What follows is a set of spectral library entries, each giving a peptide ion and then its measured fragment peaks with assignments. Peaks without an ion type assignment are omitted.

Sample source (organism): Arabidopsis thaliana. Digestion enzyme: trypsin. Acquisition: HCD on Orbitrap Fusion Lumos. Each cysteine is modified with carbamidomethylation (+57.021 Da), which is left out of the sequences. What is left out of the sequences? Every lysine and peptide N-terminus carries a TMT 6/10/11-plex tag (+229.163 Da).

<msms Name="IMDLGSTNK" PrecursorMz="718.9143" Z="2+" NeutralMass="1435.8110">
<mz_values>230.170 315.260 343.255 376.276 473.292 474.295 490.319 589.322 591.367 678.398 702.405 710.400 735.420 846.459 848.504 963.531 1061.551 1094.572</mz_values>
<intensity_values>999 205 332 227 56 123 258 626 72 88 150 137 292 78 408 141 61 394</intensity_values>
<assignment>"whole tag" "a1" "b1" "y1" "y2-NH3" "b2" "y2" "b3" "y3" "y4" "b4" "p-NH3 2+" "y5" "b6" "y6" "y7" "b8" "y8"</assignment>
</msms>
How sure: very strong